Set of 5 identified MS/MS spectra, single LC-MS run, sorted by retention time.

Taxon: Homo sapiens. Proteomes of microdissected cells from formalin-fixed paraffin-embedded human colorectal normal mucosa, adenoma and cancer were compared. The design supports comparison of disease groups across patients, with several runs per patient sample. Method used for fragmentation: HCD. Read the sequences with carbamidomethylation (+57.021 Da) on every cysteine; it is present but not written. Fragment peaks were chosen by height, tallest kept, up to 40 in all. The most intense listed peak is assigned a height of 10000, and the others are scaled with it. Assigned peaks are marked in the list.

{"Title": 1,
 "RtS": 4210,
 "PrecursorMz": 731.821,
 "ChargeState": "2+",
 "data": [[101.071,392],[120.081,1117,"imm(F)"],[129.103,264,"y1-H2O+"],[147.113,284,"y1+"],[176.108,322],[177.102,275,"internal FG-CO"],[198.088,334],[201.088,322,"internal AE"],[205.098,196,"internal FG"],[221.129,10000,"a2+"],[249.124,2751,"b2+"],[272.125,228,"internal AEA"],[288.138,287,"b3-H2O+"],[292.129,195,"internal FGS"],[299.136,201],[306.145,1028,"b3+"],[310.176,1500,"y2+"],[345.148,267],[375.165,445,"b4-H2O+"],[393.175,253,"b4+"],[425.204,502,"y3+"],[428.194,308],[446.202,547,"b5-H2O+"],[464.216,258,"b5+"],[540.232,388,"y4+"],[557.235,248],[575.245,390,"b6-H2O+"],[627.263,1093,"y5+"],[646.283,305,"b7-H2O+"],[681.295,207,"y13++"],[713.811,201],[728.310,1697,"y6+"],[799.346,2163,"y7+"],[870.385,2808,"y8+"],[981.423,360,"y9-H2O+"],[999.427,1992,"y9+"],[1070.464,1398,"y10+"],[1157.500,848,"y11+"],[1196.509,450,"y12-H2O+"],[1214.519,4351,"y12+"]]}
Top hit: TFGSAEAATSDDYK
Confidence: confident
Stretches of unproven order: none

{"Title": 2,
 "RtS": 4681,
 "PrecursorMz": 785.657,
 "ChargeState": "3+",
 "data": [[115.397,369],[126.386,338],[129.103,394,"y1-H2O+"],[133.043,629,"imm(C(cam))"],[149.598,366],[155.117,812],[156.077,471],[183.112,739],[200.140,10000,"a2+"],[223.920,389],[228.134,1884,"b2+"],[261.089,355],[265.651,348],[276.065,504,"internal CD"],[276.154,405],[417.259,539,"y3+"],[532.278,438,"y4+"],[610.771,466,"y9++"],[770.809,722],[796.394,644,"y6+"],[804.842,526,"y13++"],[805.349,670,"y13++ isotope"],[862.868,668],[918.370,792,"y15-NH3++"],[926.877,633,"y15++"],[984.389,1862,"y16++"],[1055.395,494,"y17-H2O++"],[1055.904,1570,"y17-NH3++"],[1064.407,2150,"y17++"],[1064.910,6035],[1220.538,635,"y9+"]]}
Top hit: NICDEDSATETCYTYDRNK
Confidence: probable
Organism: Homo sapiens
Stretches of unproven order: N1-I2, E5-D6, S7-E10, T11-Y13, T14-Y15, R17-K19

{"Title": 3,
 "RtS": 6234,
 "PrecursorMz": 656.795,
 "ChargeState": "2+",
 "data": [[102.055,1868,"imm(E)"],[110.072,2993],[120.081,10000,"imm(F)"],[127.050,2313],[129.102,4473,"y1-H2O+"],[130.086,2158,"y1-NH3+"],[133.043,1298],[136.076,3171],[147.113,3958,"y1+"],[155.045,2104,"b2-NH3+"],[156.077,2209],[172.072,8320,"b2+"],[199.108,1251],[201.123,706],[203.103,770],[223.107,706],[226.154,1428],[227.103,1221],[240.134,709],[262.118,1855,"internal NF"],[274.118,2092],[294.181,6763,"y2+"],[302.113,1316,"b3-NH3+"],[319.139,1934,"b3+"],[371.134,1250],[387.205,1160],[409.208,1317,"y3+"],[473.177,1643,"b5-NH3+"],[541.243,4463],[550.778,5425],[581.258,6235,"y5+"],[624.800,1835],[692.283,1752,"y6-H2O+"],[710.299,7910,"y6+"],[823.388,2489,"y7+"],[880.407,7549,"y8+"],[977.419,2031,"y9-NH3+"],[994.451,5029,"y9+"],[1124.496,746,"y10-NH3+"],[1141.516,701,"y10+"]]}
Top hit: GNFNGLEGDDFK
Confidence: confident
Organism: Homo sapiens
Stretches of unproven order: G1-N2, G8-D9

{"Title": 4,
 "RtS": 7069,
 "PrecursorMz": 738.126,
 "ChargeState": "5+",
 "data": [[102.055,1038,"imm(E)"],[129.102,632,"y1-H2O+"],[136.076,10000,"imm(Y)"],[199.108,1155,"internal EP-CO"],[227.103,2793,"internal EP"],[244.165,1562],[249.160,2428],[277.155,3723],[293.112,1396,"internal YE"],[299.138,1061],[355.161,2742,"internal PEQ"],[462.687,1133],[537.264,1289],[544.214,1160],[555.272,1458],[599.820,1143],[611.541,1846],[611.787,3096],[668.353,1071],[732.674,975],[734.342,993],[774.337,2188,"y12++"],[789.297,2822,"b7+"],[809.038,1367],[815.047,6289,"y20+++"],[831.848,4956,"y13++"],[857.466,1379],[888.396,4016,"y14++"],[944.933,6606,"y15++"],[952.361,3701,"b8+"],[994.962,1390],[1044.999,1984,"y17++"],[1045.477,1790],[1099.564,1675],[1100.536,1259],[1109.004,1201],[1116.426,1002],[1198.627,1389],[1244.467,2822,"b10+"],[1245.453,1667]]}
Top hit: GCYHN[Deamidated]GVYYEPEQTVLIDNCRQQCTCHVGK
Confidence: probable
Organism: Homo sapiens
Stretches of unproven order: G1-V7, Y9-E10, P11-Q13, T14-V15, N19-K30

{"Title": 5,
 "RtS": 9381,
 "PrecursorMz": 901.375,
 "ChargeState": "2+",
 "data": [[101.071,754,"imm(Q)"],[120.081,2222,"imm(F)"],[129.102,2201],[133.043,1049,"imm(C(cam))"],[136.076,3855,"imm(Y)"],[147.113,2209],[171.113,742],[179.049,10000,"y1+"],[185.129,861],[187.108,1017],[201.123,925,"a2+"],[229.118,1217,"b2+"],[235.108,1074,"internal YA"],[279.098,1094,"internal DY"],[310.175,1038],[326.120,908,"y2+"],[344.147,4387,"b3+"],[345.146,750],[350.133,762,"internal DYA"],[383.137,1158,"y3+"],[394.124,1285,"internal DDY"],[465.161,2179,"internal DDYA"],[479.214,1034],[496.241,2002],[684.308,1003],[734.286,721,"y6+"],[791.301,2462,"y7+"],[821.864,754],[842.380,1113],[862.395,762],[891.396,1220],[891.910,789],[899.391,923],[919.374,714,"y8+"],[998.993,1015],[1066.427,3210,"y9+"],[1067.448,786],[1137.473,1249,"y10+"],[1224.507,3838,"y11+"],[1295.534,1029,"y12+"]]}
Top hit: LDDYASAFQGHDVGFC
Confidence: probable
Organism: Homo sapiens
Stretches of unproven order: L1-D2, H11-V13